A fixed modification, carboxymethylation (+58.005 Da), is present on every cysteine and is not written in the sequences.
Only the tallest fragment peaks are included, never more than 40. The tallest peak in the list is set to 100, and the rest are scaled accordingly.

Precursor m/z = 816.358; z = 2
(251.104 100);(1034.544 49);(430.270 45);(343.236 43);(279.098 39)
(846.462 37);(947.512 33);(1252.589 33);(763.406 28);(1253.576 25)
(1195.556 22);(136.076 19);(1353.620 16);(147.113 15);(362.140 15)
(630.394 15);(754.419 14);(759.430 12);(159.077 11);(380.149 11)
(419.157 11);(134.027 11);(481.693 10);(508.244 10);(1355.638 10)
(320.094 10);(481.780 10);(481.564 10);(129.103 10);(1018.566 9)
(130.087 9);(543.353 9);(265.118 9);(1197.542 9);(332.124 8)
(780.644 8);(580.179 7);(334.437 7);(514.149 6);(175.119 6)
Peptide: DYTGCSTSESLSPVK
Confidence in the match: 99%
Mods: only the fixed ones | Formula: C67H106N16O29S | Share of listed intensity explained: 76% | Bond coverage: 12 of 14 | Protein: Myelin protein zero-like protein 1 (MPZL1, O95297) | Position in protein: 199-213 | Stretches of unproven order: D1-Y2, P13-V14
Identified fragments: 251.104 = a(2), 1034.544 = y(10), 430.270 = y(4), 343.236 = y(3), 279.098 = b(2), 846.462 = y(8), 947.512 = y(9), 1252.589 = y(12), 1195.556 = y(11), 136.076 = immonium Y, 1353.620 = y(13), 147.113 = y(1), 362.140 = b(3)-H2O, 630.394 = y(6), 759.430 = y(7), 159.077 = int(TG), 380.149 = b(3), 419.157 = b(4)-H2O, 320.094 = int(TGC), 129.103 = y(1)-H2O, 130.087 = y(1)-NH3, 543.353 = y(5), 265.118 = int(YT), 580.179 = b(5)-H2O

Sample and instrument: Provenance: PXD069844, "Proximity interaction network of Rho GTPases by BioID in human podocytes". This one is from Homo sapiens. Recorded for this sample: material: immortalized podocytes, streptavidin pulldown; treatment: BioID bait Rac1; genotype: wild type. Cleaved with trypsin. Acquisition was done on Orbitrap Fusion.